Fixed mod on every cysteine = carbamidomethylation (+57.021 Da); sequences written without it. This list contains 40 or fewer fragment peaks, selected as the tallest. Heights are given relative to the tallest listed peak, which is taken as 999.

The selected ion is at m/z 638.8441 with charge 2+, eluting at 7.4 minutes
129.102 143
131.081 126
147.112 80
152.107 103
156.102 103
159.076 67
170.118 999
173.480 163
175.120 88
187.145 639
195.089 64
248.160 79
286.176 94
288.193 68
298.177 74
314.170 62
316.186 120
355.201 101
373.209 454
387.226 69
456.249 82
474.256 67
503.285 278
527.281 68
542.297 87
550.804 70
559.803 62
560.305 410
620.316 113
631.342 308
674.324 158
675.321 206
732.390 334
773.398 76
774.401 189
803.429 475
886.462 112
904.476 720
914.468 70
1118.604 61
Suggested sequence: SAK[+86.0368]TATAGPGTTK, probability 0.90
Theoretical neutral mass: 1275.6670 Da
Precursor error: +5.2 ppm
Explained intensity: 63%
Bond coverage: 9 of 12
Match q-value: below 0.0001
Order not fixed by the main ion series: S1-A2, P9-T11
Matched peaks:
| m/z | ion |
|---|---|
| 147.112 | y1 |
| 248.160 | y2 |
| 503.285 | y5 |
| 560.305 | y6 |
| 631.342 | y7 |
| 732.390 | y8 |
| 803.429 | y9 |
| 904.476 | y10 |
| 1118.604 | y11 |
| 559.803 | y11++ |
| 159.076 | b2 |
| 373.209 | b3 |
| 474.256 | b4 |
| 774.401 | b8 |
| 129.102 | y1-H2O |
| 542.297 | y6-H2O |
| 886.462 | y10-H2O |
| 550.804 | y11-H2O++ |
| 355.201 | b3-H2O |
| 456.249 | b4-H2O |
| 527.281 | b5-H2O |
| 131.081 | a2 |
| 286.176 | internal AK[+86.0368] |
| 288.193 | internal K[+86.0368]T-CO |
| 298.177 | internal K[+86.0368]T-H2O |
| 316.186 | internal K[+86.0368]T |
| 387.226 | internal AK[+86.0368]T |

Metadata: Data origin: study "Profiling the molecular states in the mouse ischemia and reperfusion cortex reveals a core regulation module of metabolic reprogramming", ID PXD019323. This sample is of Mus musculus origin. Digested with trypsin. Fragmentation was carried out by HCD, with Q Exactive Plus as the instrument.